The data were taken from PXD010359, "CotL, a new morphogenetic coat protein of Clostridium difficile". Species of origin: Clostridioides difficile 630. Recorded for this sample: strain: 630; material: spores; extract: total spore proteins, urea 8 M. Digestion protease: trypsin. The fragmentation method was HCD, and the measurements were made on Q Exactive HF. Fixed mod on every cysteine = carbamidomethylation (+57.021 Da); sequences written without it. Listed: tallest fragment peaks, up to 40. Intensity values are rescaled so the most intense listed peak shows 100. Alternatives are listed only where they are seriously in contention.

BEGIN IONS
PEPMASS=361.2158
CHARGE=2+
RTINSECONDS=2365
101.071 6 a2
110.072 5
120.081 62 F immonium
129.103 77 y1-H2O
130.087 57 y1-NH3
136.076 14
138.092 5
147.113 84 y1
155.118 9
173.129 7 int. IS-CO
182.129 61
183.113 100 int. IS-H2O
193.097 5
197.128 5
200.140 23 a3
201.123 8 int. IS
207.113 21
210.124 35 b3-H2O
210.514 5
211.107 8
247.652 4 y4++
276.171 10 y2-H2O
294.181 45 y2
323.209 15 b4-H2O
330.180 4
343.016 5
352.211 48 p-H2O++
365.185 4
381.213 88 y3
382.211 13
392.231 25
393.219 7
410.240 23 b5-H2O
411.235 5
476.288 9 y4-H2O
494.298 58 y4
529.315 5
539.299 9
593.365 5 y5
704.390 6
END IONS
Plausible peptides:
1. GAVISFK, 0.99
PTMs: none; Calculated monoisotopic mass: 720.4170 Da; Error: +0.0 ppm; Intensity explained: 78%; Cleavages seen: 5 of 6; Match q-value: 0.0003; Protein match: Uncharacterized protein (PDLFYP43_01940, A0A6N2ZH37); Residues: 1231-1237; Organism: Clostridioides difficile